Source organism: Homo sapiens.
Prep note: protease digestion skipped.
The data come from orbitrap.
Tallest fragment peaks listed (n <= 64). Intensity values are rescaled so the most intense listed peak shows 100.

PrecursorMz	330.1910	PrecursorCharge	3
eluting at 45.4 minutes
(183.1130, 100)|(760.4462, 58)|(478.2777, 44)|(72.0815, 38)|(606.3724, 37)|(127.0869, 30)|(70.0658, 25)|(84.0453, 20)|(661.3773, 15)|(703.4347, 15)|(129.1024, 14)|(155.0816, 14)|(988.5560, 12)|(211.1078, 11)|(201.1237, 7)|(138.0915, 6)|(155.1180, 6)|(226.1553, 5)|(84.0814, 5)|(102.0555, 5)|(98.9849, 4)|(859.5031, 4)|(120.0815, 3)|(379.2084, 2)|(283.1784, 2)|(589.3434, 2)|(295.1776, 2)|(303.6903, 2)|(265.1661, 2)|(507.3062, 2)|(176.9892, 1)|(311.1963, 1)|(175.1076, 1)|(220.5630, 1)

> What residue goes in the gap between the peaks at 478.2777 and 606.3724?
With a residue mass of 128.0950, lysine (K) matches the gap of 128.0947.

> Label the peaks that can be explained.
y2 = 175.1076, y4 = 478.2777, y5 = 606.3724, y5(2+) = 303.6903, y7 = 760.4462, y5-17 = 589.3434, y5-17(2+) = 295.1776, b2-18 = 211.1078, a1 = 102.0555, a2 = 201.1237, precursor = 988.5560, internal-GP-28 = 127.0869, internal-GP = 155.0816, internal-PK = 226.1553, internal-GPK = 283.1784, immonium P = 70.0658, immonium V = 72.0815, immonium E-18 = 84.0453, immonium K-17 = 84.0814, immonium F = 120.0815

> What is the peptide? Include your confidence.
1) EVGPKFRGV: 0.99

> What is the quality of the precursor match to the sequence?
From the calculated m/z, 330.1907, an error of +1.0 ppm follows.